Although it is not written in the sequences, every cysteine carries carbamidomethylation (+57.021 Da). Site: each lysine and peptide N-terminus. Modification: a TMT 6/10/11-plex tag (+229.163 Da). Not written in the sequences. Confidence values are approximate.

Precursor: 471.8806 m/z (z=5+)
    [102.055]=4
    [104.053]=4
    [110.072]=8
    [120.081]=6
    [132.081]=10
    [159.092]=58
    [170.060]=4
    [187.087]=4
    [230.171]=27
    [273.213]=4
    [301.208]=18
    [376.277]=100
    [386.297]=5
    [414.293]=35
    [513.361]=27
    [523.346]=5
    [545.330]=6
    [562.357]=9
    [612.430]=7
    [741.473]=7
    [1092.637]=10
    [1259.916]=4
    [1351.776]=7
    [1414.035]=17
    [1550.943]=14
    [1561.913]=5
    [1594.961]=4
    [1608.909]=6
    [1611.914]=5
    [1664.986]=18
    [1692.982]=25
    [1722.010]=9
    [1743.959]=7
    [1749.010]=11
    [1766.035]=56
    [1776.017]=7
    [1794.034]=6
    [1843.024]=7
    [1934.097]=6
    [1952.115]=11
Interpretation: ALVVEMSRPRPLNTWK
ID confidence: very high
Formula: C101[13C]8H181N27[15N]2O26S
Monoisotopic mass: 2354.3662 Da
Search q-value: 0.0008
Protein match: RNA-binding protein 14 (RBM14, Q96PK6)
Residues: 65-80
Assignments: {"y1": 376.277, "Imm-W": 159.092, "a14": 1766.035, "b2": 414.293, "intact tag": 230.171, "b3": 513.361, "b13": 1692.982, "b1": 301.208, "a13": 1664.986, "y2": 562.357, "b5": 741.473, "b10-NH3": 1351.776, "b14-H2O": 1776.017, "y13": 1843.024, "y12": 1743.959, "b4": 612.430, "b14": 1794.034, "y2-NH3": 545.330, "b12-NH3": 1561.913, "a2": 386.297, "Imm-E": 102.055, "Imm-M": 104.053, "a1": 273.213}

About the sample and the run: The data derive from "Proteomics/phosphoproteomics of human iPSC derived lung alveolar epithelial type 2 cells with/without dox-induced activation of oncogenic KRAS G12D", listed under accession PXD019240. Origin (species): Homo sapiens. The peptides result from digestion with trypsin. The instrument in this experiment was Q Exactive HF-X. Multiply charged fragments may be listed at their singly charged m/z, since the data were charge-deconvoluted.